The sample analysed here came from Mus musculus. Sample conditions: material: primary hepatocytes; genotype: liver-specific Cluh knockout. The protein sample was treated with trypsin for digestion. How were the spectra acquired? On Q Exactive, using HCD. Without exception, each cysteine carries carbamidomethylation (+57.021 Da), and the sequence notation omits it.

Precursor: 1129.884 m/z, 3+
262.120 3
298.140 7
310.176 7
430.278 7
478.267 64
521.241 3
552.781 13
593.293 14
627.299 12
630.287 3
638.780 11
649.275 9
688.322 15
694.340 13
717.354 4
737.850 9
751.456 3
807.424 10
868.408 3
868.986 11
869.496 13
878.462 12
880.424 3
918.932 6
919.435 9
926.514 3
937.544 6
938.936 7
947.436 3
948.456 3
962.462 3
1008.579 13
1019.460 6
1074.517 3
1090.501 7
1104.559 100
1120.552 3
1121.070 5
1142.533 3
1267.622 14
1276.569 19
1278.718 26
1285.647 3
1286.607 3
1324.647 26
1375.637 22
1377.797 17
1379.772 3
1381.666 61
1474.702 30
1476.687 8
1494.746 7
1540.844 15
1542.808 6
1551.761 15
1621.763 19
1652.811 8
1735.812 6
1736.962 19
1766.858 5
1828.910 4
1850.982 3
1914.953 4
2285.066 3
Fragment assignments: 310.176 [y2+ +YK], 478.267 [y4+ +PA], 593.293 [y5+ +D], 694.340 [y6+ +T], 807.424 [y7+ +L], 878.462 [y8+ +A], 1104.559 [y10+ +PE], 552.781 [y10++], 1267.622 [y11+ +Y], 1324.647 [y12+ +G], 1381.666 [y13+ +G], 1494.746 [y14+ +L], 1551.761 [y15+ +G], 1652.811 [y16+ +T], 1766.858 [y17+ +N], 1121.070 [y21++], 649.275 [b6+], 1019.460 [b10+], 1090.501 [b11+ +A], 1276.569 [b13+ +GE], 638.780 [b13++], 1375.637 [b14+ +V], 688.322 [b14++], 1474.702 [b15+ +V], 737.850 [b15++], 1621.763 [b16+ +F], 1735.812 [b17+ +N], 868.408 [b17++], 918.932 [b18++ +T], 947.436 [b19++ +G], 1142.533 [b23++], 948.456 [y18-H2O++], 938.936 [b19-NH3++], 262.120 [internal FN], 298.140 [internal PEA], 627.299 [internal PEALTD], 919.435 [b18++ iso1]
Candidate peptides:
- GYSFGHPSSVAGEVVFNTGLGGYPEALTDPAYK (0.99)
Modified residues: none
Formula: C155H223N37O49
Calculated mass: 3386.6095 Da
Intensity explained: 75%
Residues the ladder does not order: G1-H6, P7-V10, P24-E25, P30-A31, Y32-K33